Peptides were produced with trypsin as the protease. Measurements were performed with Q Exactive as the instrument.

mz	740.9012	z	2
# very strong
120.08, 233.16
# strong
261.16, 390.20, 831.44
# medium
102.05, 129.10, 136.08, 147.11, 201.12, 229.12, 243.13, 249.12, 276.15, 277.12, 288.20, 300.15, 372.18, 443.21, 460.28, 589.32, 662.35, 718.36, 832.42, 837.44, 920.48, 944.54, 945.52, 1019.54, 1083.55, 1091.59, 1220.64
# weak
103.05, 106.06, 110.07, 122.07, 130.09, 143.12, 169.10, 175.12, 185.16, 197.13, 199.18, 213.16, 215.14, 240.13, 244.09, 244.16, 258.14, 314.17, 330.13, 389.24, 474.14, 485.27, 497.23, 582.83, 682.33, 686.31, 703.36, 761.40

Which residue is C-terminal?
Lysine [K].

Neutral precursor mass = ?
Taking the proton mass 1.00728 off the m/z and then multiplying by 2 gives 1479.788 Da.

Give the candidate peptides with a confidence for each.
{"FLEFIIEEALEK": "99%"}

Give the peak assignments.
Imm-E 102.05 | Imm-F 120.08 | y1-H2O 129.10 | y1-NH3 130.09 | y1 147.11 | int LE-CO 215.14 | a2 233.16 | int LE 243.13 | int EF-CO 249.12 | y2-H2O 258.14 | b2 261.16 | y2 276.15 | int EF 277.12 | int EAL 314.17 | int EEA 330.13 | y3 389.24 | b3 390.20 | int IEEA 443.21 | y4 460.28 | y5 589.32 | y6 718.36 | y7 831.44 | y8 944.54 | y9 1091.59 | y10 1220.64

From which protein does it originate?
Opioid growth factor receptor,Opioid growth factor receptor-like protein 1 (MEDL_47198, A0A8S3TSK0), residues 233 to 244.

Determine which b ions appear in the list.
b2 and b3.

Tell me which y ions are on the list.
y1, y2, y3, y4, y5, y6, y7, y8, y9 and y10.